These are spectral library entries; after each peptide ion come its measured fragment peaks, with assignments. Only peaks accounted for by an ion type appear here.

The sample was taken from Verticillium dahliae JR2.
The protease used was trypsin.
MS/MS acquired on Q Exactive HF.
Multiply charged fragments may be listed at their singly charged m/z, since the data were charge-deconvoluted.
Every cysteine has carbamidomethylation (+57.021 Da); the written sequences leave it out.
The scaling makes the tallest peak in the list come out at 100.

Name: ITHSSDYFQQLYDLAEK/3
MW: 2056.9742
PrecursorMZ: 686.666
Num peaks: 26
147.113 7 y(1)
187.145 10 a(2)
201.123 7 internal-DL-CO
215.140 8 b(2)
229.119 6 internal-DL
258.147 13 y(2)-H2O
276.160 6 y(2)
279.098 7 internal-DY
300.157 6 internal-DLA
347.194 25 y(3)
392.184 9 internal-LYD
427.157 10 internal-HSSD
460.279 28 y(4)
575.304 26 y(5)
623.276 6 b(6)-H2O
641.288 45 b(6)
738.366 96 y(6)
776.360 31 a(7)
804.353 100 b(7)
851.454 48 y(7)
933.415 6 b(8)-H2O
951.418 33 b(8)
962.492 19 y(8)-NH3
979.506 33 y(8)
1079.481 17 b(9)
1090.536 9 y(9)-NH3
Probability correct: 0.99

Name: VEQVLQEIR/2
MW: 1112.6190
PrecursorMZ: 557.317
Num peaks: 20
84.045 20 imm(E-H2O)
86.097 57 imm(L/I)
101.071 35 imm(Q)
102.055 14 imm(E)
175.119 39 y(1)
201.123 61 a(2)
229.118 38 b(2)
240.099 15 internal-EQ-H2O
258.107 12 internal-EQ
288.203 44 y(2)
339.165 13 b(3)-H2O
357.177 48 b(3)
417.246 24 y(3)
434.256 23 y(7)-H2O^2+
528.274 10 y(4)-NH3
545.305 50 y(4)
658.388 100 y(5)
757.457 65 y(6)
868.490 12 y(7)-NH3
885.514 72 y(7)
Probability correct: 0.99

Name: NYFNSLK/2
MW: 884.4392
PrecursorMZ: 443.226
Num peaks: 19
84.081 22 imm(K-NH3)
86.097 48 imm(L/I)
87.056 21 a(1)
120.081 38 imm(F)
129.102 29 y(1)-H2O
130.086 20 y(1)-NH3
136.076 99 imm(Y)
147.113 41 y(1)
202.083 8 internal-NS
250.119 100 a(2)
260.197 17 y(2)
261.087 9 b(2)-NH3
262.119 16 internal-FN
331.138 13 internal-FNS-H2O
347.229 22 y(3)
349.153 18 internal-FNS
461.272 62 y(4)
608.341 74 y(5)
771.405 8 y(6)
Probability correct: 0.99